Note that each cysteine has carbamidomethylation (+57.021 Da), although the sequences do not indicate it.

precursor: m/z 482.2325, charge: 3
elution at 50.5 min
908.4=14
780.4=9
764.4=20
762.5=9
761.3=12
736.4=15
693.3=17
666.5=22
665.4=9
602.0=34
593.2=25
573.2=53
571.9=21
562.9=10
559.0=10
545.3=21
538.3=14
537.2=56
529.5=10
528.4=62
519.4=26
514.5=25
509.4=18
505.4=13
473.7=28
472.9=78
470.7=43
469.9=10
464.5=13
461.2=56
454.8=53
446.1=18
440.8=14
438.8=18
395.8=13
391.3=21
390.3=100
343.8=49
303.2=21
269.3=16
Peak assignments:
269.3  y5++
303.2  y3+
390.3  y4+
391.3  y4+ isotope
454.8  b8++
519.4  b9-H2O++ or y5-H2O+
528.4  b9++
537.2  y5+
538.3  y5+ isotope
562.9  b10-H2O++
571.9  b10++
665.4  y6+ or b6+
780.4  y7+ or b7+
908.4  b8+
Peptide call: VEHALDDQFSAGR, 90%
Modifications: none; Elemental formula: C61H93N19O22; Precursor error: +1.0 ppm; Intensity explained: 40%; Cleavages seen: 3 of 12; Observed mass: 1443.676 Da; Order not shown by the fragments: V1-Q8, A11-R13

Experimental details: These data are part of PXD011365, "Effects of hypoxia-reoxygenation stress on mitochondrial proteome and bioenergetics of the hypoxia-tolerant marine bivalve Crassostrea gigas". The sample under study is from Magallana gigas. Sample details: material: gill mitochondria; extract: phosphoprotein-enriched mitochondrial proteins. enzyme=trypsin. Dissociation method: CID. Fragments were measured at unit resolution, so match them within 0.5 m/z.